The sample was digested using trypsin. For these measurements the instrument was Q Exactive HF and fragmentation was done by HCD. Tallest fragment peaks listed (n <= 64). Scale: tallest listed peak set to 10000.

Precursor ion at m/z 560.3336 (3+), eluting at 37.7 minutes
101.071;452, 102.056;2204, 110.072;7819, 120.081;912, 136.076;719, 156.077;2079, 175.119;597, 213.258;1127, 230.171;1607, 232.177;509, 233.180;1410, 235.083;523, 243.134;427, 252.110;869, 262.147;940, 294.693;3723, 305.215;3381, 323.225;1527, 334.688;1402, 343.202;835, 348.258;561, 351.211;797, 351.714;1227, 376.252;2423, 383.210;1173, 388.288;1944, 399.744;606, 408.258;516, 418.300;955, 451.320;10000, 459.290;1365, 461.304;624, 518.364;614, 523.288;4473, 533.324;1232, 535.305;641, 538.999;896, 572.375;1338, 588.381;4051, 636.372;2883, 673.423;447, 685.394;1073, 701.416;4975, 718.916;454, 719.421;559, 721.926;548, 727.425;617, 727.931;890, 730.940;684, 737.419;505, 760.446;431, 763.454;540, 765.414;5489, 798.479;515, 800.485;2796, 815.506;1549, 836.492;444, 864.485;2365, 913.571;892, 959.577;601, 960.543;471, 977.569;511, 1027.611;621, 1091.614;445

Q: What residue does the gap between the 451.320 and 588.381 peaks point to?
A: A gap of 137.061 fits histidine (H), residue mass 137.059.

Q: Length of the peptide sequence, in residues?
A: 9 amino acid residues.

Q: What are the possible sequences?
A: (tmtpro)-AM(ox)IEVINHK(tmtpro) (prob. 99%)

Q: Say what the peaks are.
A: immonium E at 102.056; immonium H at 110.072; internal-IE at 243.134; internal-NH at 252.110; y2++ at 294.693; whole tag at 305.215; y3-NH3++ at 343.202; a1+ at 348.258; y3++ at 351.714; b1+ at 376.252; y4-NH3++ at 399.744; y4++ at 408.258; y1+ at 451.320; b2-CH4SO+ at 459.290; b2+ at 523.288; precursor-CH4SO+++ at 538.999; b3-CH4SO+ at 572.375; y2+ at 588.381; b3+ at 636.372; y3-NH3+ at 685.394; b4-CH4SO+ at 701.416; a4+ at 737.419; b4+ at 765.414; y4-NH3+ at 798.479; b5-CH4SO+ at 800.485; y4+ at 815.506; a5+ at 836.492; b5+ at 864.485; b6-CH4SO+ at 913.571; b6+ at 977.569; b7-CH4SO+ at 1027.611; b7+ at 1091.614

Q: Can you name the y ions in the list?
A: y1, y2, y3 and y4.

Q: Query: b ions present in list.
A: b1, b2, b3, b4, b5, b6 and b7.

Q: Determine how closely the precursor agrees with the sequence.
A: The calculated m/z equals 560.3317; accordingly, the error equals +3.4 ppm.

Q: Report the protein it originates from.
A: Tripeptidyl-peptidase 2 (TPP2, P29144), residues 313 to 321.